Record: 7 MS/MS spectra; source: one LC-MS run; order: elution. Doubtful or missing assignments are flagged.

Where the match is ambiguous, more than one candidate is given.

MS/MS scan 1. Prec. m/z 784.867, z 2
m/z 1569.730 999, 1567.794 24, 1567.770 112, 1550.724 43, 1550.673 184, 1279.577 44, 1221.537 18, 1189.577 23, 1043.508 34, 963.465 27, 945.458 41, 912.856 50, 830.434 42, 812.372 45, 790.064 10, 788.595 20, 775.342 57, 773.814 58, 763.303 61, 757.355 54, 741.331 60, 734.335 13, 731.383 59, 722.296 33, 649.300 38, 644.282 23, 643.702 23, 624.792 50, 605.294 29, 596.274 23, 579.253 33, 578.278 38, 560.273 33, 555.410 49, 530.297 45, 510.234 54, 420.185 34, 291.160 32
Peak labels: y5-H2O 560.273 | y5 578.278 | b6 644.282 | b7 757.355 | y7 812.372 | y10 1189.577
Best candidate: HGQGTYLYAE(cam)TGSK - very low, 30%

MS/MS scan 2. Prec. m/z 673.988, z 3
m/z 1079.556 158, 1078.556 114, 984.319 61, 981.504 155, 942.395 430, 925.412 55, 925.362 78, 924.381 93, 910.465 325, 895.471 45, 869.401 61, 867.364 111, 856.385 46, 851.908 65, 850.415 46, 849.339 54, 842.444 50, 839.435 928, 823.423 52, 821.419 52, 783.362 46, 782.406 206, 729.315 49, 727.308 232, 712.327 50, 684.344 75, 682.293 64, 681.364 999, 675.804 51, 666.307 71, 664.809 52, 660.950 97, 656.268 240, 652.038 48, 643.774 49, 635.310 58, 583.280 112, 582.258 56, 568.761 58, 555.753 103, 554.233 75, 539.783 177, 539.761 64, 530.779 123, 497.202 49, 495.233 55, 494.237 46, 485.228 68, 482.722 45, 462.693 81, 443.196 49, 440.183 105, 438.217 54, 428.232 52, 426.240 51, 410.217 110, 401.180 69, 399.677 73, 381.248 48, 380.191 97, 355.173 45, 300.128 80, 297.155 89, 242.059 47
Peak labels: internal-GPAA 297.155 | b4 300.128 | y4 426.240 | y12-H2O²⁺ 530.779 | y12²⁺ 539.783 | b10 656.268 | y7 681.364 | b11 727.308 | y8 782.406 | y9-H2O 821.419 | y9 839.435 | y22-H2O²⁺ 851.908 | b13-H2O 867.364 | y10 910.465 | b14-H2O 924.381 | b14 942.395 | y11 981.504 | y12 1078.556
Best candidate: (cam)-AGGGAGGGGGAASGPAAGTPSAPGPR - very low, 35%

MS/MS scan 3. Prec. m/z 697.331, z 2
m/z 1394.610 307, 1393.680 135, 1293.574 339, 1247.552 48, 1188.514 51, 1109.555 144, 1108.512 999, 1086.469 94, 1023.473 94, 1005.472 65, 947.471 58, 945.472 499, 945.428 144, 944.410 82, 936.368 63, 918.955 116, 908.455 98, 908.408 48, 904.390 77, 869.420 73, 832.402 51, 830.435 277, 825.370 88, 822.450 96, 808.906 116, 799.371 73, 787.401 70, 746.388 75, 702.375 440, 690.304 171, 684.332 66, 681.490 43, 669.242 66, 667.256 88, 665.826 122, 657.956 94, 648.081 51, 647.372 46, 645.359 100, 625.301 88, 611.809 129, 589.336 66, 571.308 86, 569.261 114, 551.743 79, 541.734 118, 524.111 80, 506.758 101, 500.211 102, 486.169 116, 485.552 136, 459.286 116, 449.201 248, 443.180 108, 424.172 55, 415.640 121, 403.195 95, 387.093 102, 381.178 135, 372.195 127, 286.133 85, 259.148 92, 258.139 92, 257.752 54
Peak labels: b3 449.201 | y4 459.286 | y5-NH3 571.308 | y6 645.359 | y7 702.375 | y8 830.435 | y9 945.472 | y10 1108.512 | b11 1247.552
Best candidate: (cam)-DIYDQGGEQAIK - medium, 70%

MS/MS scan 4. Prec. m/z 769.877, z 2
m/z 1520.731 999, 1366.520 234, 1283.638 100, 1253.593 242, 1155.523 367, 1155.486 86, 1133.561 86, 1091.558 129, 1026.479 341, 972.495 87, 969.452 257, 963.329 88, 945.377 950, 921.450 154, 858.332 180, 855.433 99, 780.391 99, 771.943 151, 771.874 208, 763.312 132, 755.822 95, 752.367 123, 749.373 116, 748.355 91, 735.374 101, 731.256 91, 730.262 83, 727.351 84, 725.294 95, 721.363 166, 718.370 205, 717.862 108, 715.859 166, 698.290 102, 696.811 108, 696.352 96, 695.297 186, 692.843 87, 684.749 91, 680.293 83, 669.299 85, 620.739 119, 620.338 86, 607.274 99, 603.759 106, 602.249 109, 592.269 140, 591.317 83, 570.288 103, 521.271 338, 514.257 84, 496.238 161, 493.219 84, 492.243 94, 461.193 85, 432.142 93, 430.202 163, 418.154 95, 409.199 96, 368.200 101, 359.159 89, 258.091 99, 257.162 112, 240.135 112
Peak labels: a2 257.162 | b4-NH3 496.238 | y4 521.271 | b5 570.288 | y5 620.338 | y6 749.373 | y8 969.452 | y9 1026.479 | y10 1155.523
Best candidate: (cam)-QVVEGGYEVLNM(ox)K - medium, 65%

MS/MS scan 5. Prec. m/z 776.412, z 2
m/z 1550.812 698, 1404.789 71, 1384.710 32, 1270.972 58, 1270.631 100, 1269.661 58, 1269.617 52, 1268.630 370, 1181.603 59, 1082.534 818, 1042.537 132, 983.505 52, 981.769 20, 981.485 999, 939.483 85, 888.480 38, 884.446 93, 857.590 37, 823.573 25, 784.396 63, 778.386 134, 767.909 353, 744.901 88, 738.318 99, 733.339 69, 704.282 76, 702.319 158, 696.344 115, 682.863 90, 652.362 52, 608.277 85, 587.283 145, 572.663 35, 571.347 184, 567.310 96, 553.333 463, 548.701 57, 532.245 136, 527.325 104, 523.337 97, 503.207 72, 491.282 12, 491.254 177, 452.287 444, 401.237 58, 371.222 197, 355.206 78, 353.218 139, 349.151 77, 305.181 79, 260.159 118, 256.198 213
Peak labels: a2 256.198 | b3-H2O 353.218 | b3 371.222 | internal-LSVT 401.237 | b4-H2O 452.287 | y9²⁺ 491.254 | b5-H2O 553.333 | y5 567.310 | b5 571.347 | y6 696.344 | parent-NH3²⁺ 767.909 | y8 884.446 | y9 981.485 | b10 1042.537 | y10 1082.534 | y11 1181.603 | y12 1268.630
Best candidate: (cam)-LLSVTPTSEGYSIK - medium, 75%

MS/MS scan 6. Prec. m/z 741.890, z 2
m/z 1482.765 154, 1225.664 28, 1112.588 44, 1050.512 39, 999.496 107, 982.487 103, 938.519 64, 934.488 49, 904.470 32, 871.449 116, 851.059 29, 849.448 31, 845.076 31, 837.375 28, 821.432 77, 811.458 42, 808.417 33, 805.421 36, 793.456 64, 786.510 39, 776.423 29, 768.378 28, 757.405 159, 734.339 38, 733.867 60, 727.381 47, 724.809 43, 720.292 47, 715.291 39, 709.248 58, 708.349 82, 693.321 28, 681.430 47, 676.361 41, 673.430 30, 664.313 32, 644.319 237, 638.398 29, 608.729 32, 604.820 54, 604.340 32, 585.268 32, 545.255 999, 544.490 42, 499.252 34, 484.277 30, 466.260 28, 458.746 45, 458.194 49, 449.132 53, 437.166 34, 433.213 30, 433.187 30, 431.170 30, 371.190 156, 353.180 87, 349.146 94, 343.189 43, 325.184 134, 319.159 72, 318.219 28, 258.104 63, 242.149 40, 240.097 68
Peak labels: b2-H2O 240.097 | internal-QL 242.149 | b2 258.104 | y2 319.159 | a3 343.189 | b3-H2O 353.180 | b3 371.190 | y3-NH3 431.170 | b4-H2O 466.260 | b4 484.277 | y4 545.255 | y10-H2O²⁺ 604.340 | y10-NH3²⁺ 604.820 | y5 644.319 | b6-H2O 708.349 | y6 757.405 | b7-H2O 821.432 | y7 871.449 | b8 938.519 | y8-NH3 982.487 | y8 999.496 | y9 1112.588 | y10 1225.664 | parent 1482.765
Best candidate: EQLIQNLVPED(cam)K - medium, 65%

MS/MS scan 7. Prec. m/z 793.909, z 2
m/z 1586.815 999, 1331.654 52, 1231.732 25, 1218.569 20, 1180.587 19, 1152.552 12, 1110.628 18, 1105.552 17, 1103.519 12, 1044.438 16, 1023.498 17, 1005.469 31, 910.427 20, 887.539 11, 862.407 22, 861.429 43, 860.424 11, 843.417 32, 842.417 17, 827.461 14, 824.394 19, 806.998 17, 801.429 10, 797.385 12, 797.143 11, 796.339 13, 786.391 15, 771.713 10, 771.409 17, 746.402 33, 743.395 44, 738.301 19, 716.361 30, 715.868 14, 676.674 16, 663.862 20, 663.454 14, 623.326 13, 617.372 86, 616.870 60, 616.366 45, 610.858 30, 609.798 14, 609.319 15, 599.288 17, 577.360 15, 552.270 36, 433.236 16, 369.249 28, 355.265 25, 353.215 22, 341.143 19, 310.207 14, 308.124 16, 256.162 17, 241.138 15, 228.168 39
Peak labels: a2 228.168 | b2 256.162 | b3 369.249 | y8²⁺ 552.270 | b5 599.288 | y9²⁺ 609.798 | y11²⁺ 715.868 | b7-H2O 824.394 | b7 842.417 | y6-NH3 843.417 | y6 860.424 | b8 1005.469 | b9 1152.552 | y9 1218.569 | y10 1331.654 | parent 1586.815
Best candidate: (cam)-VVLDDKDYFLFR - very low, 35%

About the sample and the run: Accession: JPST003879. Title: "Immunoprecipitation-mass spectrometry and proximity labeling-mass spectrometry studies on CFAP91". Sample from Mus musculus. The study asks which proteins interact with or lie close to the radial spoke 3 protein CFAP91 in mouse testis and sperm. Testis lysates from wild-type mice and from Cfap91 knockout mice rescued with a CFAP91-BioID2-3xFLAG transgene were immunoprecipitated with anti-FLAG. Sperm from the same genotypes were biotin-labelled and streptavidin pull-downs were analysed by LC-MS/MS. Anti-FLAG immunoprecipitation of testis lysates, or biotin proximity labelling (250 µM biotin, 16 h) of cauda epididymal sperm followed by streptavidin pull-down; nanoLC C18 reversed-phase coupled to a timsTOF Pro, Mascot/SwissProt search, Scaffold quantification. Conditions of this sample: method: nanoLC-MS/MS, timsTOF Pro. Enzyme: trypsin.